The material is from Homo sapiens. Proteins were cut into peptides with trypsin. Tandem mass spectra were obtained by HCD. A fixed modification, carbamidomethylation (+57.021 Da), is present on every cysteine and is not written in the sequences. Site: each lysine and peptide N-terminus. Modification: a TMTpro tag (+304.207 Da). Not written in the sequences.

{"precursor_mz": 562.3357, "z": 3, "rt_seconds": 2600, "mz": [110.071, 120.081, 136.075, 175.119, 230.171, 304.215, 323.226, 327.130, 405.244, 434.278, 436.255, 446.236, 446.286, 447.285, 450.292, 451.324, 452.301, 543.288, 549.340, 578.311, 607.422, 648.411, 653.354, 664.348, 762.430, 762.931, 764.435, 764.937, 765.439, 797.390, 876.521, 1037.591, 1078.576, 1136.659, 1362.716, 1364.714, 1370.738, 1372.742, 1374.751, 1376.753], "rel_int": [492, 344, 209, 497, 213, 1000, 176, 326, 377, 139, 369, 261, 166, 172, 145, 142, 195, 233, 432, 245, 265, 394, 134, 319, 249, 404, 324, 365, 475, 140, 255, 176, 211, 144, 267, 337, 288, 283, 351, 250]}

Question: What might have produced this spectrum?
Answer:
- MLVLDSDKR (99%)

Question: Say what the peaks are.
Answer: y2²⁺ 304.215, y1 175.119, b2 549.340, b3 648.411, y4²⁺ 405.244, b1 436.255, y2 607.422, b5 876.521, b7 1078.576, y6 1037.591, y7 1136.659

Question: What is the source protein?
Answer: Mitogen-activated protein kinase 14 (MAPK14, Q16539), residues 288 to 296.

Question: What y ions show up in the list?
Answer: y1, y2, y4, y6 and y7.